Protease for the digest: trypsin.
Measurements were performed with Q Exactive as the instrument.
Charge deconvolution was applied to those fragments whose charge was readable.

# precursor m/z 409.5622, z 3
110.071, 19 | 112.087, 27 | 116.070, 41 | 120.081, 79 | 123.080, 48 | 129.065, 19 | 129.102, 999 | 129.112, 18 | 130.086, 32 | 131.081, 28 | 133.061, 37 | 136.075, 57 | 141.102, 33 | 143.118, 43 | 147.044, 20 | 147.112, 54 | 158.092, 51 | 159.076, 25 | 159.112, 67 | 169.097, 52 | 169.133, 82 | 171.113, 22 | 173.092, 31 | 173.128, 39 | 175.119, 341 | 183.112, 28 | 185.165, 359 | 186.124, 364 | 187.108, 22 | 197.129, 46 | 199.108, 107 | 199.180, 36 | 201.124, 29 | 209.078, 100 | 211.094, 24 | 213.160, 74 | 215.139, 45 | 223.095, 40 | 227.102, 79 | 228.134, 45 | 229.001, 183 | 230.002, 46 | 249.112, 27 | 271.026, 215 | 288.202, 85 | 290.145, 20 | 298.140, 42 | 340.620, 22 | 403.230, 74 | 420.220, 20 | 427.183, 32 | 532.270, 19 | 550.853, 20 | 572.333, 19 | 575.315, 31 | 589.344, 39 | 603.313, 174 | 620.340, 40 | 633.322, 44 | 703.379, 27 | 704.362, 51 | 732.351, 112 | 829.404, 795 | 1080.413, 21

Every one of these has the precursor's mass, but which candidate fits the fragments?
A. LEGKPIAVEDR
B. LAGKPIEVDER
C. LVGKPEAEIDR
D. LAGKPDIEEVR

C, sequence LVGKPEAEIDR. The b and y ion matches total 2 for A, 1 for B, 8 for C and 3 for D.

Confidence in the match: 99%
Fragment matches:
- y7, 829.404
- a2, 185.165
- y1, 175.119
- y5, 603.313
- y6, 732.351
- b2, 213.160
- y3, 403.230
- y1-NH3, 158.092
- int. PEA, 298.140
- int. PEAE, 427.183
- Imm-R-NH3, 112.087
- y2, 290.145
- y4, 532.270
- Imm-R, 129.112